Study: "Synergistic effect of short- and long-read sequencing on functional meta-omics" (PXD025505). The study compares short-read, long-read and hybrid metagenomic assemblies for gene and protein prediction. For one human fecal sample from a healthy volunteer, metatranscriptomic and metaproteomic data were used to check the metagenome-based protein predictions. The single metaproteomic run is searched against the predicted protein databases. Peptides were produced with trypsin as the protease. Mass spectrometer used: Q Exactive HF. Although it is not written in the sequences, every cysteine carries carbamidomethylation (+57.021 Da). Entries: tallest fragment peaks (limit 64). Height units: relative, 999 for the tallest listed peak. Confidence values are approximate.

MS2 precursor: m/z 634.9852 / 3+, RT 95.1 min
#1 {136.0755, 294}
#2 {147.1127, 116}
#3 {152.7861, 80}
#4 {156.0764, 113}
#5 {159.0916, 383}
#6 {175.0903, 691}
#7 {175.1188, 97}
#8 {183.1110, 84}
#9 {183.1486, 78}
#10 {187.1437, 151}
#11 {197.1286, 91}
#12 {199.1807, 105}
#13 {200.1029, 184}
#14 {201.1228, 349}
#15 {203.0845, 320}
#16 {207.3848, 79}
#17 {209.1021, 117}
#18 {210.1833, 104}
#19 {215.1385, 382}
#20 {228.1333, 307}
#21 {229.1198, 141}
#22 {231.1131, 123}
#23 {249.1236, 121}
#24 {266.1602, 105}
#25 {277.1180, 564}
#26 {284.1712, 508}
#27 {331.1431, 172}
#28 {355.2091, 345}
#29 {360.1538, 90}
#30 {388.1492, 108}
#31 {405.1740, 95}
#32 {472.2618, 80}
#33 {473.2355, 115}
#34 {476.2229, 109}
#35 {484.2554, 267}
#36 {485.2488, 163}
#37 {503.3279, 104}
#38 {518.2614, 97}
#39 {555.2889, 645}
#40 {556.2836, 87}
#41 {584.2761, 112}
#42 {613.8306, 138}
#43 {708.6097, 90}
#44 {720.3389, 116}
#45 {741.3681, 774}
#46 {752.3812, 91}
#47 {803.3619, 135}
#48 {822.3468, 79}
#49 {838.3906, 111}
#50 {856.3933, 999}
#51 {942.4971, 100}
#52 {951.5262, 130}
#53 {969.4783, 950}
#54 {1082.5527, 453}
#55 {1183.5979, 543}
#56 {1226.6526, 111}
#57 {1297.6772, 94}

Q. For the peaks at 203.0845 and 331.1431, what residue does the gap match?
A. Delta = 128.0586; match: glutamine (Q) (residue mass 128.0586).

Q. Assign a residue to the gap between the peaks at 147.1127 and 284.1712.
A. The gap comes to 137.0585. The residue that fits is histidine (H), residue mass 137.0589.

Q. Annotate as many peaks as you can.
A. [(147.11, "y1"), (159.09, "W immonium"), (175.09, "a2"), (187.14, "LT-CO internal"), (197.13, "LT-H2O internal"), (200.10, "AQ internal"), (201.12, "LD-CO internal"), (203.08, "b2"), (209.10, "AH internal"), (215.14, "LT internal"), (229.12, "LD internal"), (249.12, "FE-CO internal"), (266.16, "y2-H2O"), (277.12, "FE internal"), (284.17, "y2"), (331.14, "b3"), (355.21, "y3"), (405.17, "QFE internal"), (484.26, "y4"), (518.26, "QFEL internal"), (555.29, "y5"), (720.34, "b6"), (741.37, "y6"), (838.39, "y7-H2O"), (856.39, "y7"), (969.48, "y8"), (1082.55, "y9")]

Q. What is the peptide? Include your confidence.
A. MAQFELTLLDWAEAHK (confidence 99%)